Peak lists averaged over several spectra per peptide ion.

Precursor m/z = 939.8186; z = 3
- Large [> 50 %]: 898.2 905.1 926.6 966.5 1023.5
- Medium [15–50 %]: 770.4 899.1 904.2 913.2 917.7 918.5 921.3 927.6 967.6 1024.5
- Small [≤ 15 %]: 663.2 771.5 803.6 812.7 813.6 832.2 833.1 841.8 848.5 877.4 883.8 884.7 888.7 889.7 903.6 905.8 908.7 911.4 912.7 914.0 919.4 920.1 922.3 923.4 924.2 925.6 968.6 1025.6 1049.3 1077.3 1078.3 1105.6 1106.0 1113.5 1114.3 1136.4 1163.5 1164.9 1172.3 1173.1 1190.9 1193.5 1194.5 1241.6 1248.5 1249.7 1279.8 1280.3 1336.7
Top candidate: YVSSLSELSGLIPM(+15.99)DC(+57.02)IHIPESIIK
Conf.: fairly confident
Alternatives: n/a
Mods: oxidation on M14 and carbamidomethylation on C16 | Chemical formula: C125H205N29O40S2 | Explained intensity: 46% | Residues whose order the peaks leave open: Y1-S9, P13-I23, I24-K25
Peak annotations: b9 966.5; y16(2+) 926.6; y15(2+) 898.2; b10 1023.5; b10+i 1024.5; b9+i 967.6; y16-H2O(2+) 917.7; y14(2+) 841.8; b12 1249.7; b23(2+) 1279.8

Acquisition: Species of origin: Rattus norvegicus. The fragments were produced by CID. Fragment masses are of low resolution, good to about 0.5 m/z.